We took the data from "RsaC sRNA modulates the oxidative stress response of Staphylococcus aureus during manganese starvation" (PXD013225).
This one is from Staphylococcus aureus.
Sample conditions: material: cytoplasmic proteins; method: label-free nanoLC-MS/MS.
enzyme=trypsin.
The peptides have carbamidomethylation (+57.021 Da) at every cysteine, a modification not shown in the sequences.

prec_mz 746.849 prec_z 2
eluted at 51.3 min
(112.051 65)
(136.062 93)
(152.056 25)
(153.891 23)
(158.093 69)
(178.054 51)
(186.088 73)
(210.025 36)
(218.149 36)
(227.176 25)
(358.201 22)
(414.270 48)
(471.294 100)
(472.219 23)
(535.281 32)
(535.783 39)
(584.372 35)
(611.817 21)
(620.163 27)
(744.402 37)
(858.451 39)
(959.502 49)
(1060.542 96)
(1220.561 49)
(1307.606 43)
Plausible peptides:
#1 NASCTTNCIGPVAK [very strong, 99%]
Mods: only the fixed ones
Formula: C59H101N19O22S2
Species: Staphylococcus aureus
Order not fixed by the main ion series: N1-A2, P11-V12, A13-K14
Peak annotations:
218.149  y2
414.270  y4
471.294  y5
584.372  y6
744.402  y7
858.451  y8
959.502  y9
1060.542  y10
1220.561  y11
1307.606  y12
186.088  b2
158.093  a2